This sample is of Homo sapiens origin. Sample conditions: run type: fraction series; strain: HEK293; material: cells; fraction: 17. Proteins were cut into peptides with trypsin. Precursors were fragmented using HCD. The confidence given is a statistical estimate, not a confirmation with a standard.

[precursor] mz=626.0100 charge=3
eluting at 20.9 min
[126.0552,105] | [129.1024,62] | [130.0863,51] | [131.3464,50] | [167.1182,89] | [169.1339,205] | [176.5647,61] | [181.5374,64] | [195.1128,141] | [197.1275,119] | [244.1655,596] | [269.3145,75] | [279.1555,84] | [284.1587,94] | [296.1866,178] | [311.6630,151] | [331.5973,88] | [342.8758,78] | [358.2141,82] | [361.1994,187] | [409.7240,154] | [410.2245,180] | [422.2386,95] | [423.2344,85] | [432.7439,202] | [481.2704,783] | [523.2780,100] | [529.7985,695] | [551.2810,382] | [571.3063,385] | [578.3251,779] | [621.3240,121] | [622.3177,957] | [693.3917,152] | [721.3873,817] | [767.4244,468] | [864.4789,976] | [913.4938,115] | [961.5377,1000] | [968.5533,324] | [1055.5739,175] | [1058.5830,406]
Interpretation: PAGPVQ(deam)AVPPPPPVPTEPK (firm)
Mods: deamidation on Q6
Molecular formula: C88H138N20O25
Precursor error: -3.2 ppm
Neutral mass: 1875.008 Da
Annotation:
y1-H2O	129.10
y1-NH3	130.09
int(PP-CO)	167.12
int(PV-CO)	169.13
int(PP)	195.11
int(PV)	197.13
y2	244.17
b5	422.24
y8²⁺	432.74
y9²⁺	481.27
y10²⁺	529.80
b6	551.28
y5	571.31
y11²⁺	578.33
int(PPVPTE)	621.32
b7	622.32
a8	693.39
b8	721.39
y7	767.42
y8	864.48
y9	961.54
y10	1058.58